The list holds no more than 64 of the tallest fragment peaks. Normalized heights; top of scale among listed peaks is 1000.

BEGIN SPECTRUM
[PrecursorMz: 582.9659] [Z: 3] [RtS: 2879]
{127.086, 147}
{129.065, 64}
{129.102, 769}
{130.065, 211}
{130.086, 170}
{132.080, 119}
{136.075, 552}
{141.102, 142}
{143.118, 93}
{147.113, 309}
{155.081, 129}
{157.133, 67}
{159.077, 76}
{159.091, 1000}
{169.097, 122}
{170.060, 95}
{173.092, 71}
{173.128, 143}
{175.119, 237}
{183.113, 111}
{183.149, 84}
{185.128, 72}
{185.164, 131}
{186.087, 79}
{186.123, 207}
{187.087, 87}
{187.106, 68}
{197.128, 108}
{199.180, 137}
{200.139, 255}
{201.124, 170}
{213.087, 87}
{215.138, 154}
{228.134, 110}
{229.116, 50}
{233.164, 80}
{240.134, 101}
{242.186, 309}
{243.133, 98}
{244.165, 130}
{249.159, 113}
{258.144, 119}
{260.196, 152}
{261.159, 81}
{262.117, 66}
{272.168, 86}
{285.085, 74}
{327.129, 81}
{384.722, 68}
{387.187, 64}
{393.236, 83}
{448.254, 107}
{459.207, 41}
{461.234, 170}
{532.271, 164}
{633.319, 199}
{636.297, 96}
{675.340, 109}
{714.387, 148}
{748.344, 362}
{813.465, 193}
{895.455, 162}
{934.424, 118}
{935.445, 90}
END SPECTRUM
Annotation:
| m/z | ion |
|---|---|
| 127.086 | a2 |
| 129.102 | y1-H2O |
| 130.086 | y1-NH3 |
| 147.113 | y1 |
| 155.081 | b2 |
| 159.091 | Imm-W |
| 258.144 | y2-H2O |
| 387.187 | y3-NH3 |
| 459.207 | y8-NH3 2+ |
| 461.234 | y4 |
| 532.271 | y5 |
| 633.319 | y6 |
| 714.387 | b6 |
| 748.344 | y7 |
| 813.465 | b7 |
| 934.424 | y8 |
Candidate: GPIK(cam)FNVWDTAGQEK 35%; else (cam)-GPIKFNVWDTAGQEK 35%

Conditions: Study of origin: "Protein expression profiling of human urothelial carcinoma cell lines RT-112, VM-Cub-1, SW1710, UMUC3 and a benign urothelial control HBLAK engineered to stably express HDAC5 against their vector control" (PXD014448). organism=Homo sapiens. Conditions of this sample: strain: UM-UC-3; material: cultured cells; genotype: HDAC5 overexpression (lentiviral); health: urothelial carcinoma; medium: DMEM GlutaMAX with 10% fetal calf serum. The digesting enzyme was trypsin. Instrument: Q Exactive (fragmentation by HCD).